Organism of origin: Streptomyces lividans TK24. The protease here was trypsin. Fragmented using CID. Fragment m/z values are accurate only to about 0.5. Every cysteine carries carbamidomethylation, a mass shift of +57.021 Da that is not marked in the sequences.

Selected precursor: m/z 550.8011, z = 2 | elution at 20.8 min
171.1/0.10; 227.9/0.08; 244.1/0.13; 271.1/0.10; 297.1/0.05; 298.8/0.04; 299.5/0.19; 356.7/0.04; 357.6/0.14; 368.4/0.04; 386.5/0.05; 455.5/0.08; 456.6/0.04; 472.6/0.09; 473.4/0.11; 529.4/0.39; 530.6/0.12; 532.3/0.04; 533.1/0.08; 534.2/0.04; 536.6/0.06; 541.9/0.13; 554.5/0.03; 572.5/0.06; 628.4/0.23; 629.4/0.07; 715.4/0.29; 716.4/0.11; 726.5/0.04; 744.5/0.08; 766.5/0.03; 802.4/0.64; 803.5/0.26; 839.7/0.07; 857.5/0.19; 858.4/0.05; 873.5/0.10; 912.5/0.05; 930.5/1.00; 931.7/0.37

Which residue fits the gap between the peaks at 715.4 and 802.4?
Taking the difference yields 87.0, in agreement with serine (S), residue mass 87.0.

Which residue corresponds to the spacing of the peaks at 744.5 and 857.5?
The interval measures 113.0 and matches leucine or isoleucine (L/I), residue mass 113.1.

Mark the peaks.
244.1: y2
472.6: y4
529.4: y5
628.4: y6
715.4: y7
802.4: y8
873.5: y9
930.5: y10
171.1: b2
299.5: b4
473.4: b6
572.5: b7
744.5: b9
857.5: b10
912.5: y10-H2O
368.4: b5-H2O
554.5: b7-H2O
726.5: b9-H2O
839.7: b10-H2O
271.1: a4
541.9: precursor-H2O++
530.6: y5 isotope
716.4: y7 isotope
803.5: y8 isotope
858.4: b10 isotope
931.7: y10 isotope

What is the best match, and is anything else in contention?
1. AVGASSVGDLPK (confident, 99%)

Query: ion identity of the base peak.
The signal at m/z 930.5 is annotated y10: the last 10 residues (GASSVGDLPK), charge 1+.

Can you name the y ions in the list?
y2, y4, y5, y6, y7, y8, y9 and y10.